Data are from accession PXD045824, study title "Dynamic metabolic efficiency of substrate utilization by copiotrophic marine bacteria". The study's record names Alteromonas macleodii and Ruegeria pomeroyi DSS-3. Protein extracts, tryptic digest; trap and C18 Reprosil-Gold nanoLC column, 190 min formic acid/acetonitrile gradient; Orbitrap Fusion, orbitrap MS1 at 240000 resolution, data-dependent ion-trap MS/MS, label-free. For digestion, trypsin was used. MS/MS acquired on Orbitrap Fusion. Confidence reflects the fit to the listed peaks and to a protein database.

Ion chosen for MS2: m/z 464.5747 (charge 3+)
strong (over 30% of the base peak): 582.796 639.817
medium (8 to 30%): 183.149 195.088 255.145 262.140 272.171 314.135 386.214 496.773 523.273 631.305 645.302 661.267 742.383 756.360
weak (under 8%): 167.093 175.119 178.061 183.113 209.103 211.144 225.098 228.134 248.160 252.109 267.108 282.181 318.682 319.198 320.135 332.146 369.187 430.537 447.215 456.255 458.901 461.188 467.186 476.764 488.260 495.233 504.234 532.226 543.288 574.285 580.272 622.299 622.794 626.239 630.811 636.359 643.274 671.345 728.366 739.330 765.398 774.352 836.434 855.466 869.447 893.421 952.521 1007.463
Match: INGDRAEIHNPR
Conf.: 99%
Alternatives: none
Elemental formula: C57H94N22O19 | Theoretical neutral mass: 1390.7066 Da | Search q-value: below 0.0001 | Protein match: Xylose ABC transporter, ATP-binding protein (xylG, Q5LV39) | Protein positions: 69-80 | Precursor neutral mass: 1390.702 Da | Order taken from the database: G3-D4
What each peak is: {"175.119": "y1", "228.134": "b2", "252.109": "internal HN", "255.145": "y2-NH3", "262.140": "y4++", "272.171": "y2", "318.682": "y5++", "369.187": "y3-NH3", "386.214": "y3", "458.901": "parent-NH3+++", "488.260": "y8-NH3++", "496.773": "y8++", "523.273": "y4", "574.285": "y10-NH3++", "582.796": "y10++", "630.811": "y11-H2O++", "631.305": "y11-NH3++", "636.359": "y5", "639.817": "y11++", "728.366": "a7", "739.330": "b7-NH3", "756.360": "b7", "765.398": "y6", "836.434": "y7", "869.447": "b8"}